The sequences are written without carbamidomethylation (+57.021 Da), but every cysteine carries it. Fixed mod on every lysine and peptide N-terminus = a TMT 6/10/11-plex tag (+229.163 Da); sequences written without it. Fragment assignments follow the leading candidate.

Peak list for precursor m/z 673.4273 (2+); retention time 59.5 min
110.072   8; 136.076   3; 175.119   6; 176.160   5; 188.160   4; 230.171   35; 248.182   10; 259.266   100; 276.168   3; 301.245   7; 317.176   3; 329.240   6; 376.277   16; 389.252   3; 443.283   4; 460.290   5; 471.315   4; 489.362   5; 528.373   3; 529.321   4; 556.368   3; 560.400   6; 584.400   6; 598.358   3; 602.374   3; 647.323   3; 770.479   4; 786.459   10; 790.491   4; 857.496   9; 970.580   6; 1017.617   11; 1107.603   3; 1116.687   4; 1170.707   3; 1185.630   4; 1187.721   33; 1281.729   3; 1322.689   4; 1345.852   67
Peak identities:
230.17 intact tag
301.25 a1
329.24 b1
376.28 y1
443.28 b3
489.36 y2
528.37 a4
556.37 b4
560.40 y3
786.46 b6
790.49 y5
857.50 b7
970.58 b8
1017.62 y8
1345.85 prec
Potential peptides:
- VGGLTEALK (confidence 0.99)
Precursor mass error: +1.3 ppm
Explained intensity: 45%
Cleavages seen: 6 of 8
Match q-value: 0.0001
Protein: o-succinylbenzoate synthase (menC, O34514)
Residues: 267-275
Protein's organism: Bacillus subtilis

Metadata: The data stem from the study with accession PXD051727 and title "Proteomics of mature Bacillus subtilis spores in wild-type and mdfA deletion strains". Sample: Bacillus subtilis PY79. Conditions of this sample: strain: PY79; material: mature spores; extract: high pH reversed-phase peptide fraction; fraction: 5. Protease: trypsin. Instrument: Orbitrap Fusion.